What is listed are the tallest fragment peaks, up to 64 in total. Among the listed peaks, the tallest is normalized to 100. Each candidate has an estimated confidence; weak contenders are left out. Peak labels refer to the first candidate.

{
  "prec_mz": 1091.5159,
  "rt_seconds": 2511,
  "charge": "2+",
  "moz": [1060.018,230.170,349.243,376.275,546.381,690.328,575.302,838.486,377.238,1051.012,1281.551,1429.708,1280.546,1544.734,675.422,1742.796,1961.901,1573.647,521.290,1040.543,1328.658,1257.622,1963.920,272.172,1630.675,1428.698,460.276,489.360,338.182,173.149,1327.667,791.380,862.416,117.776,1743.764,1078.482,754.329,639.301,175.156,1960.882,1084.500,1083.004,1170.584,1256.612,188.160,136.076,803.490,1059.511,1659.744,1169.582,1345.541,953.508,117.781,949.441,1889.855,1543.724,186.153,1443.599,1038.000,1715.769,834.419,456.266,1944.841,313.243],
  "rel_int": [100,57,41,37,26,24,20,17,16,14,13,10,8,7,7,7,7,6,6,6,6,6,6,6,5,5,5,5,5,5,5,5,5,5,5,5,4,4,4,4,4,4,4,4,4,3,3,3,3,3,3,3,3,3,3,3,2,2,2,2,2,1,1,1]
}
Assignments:
- 230.170: tag ion
- 349.243: a1
- 376.275: y1
- 546.381: y3
- 690.328: b4-CH4SO
- 575.302: b3-CH4SO
- 838.486: y5
- 377.238: b1
- 1280.546: b10-CH4SO
- 675.422: y4
- 1040.543: y7
- 1428.698: y11
- 460.276: b2-CH4SO
- 489.360: y2
- 1327.667: y10
- 791.380: b5-CH4SO
- 862.416: b6-CH4SO
- 1078.482: b8-CH4SO
- 754.329: b4
- 639.301: b3
- 1083.004: parent-NH3 2+
- 1170.584: y8 M+1
- 1256.612: y9
- 136.076: imm(Y)
- 1059.511: parent-CH4SO 2+
- 1169.582: y8
- 953.508: y6
- 949.441: b7-CH4SO
- 1543.724: y12
Suggested sequence: [TMT6plex]-FM[Oxidation]DDTASESDYEGIK[TMT6plex]
Confidence in the match: 0.99
PTMs: a TMT 6/10/11-plex tag on the N-terminus, oxidation on M2 and a TMT 6/10/11-plex tag on K15; Elemental formula: C88[13C]8H146N18[15N]2O35S; Calculated monoisotopic mass: 2181.0189 Da; Error: -0.8 ppm; Backbone bonds with an ion: 13 of 14; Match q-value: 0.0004; Precursor neutral mass: 2181.017 Da

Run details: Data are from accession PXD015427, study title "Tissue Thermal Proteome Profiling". The sample was taken from Rattus norvegicus. Heated tissue or blood lysates processed with modified SP3, trypsin digestion, TMT10 labelling; shotgun LC-MS/MS on Q Exactive and Orbitrap Fusion Lumos. The peptides result from digestion with trypsin. Fragmentation mode: HCD.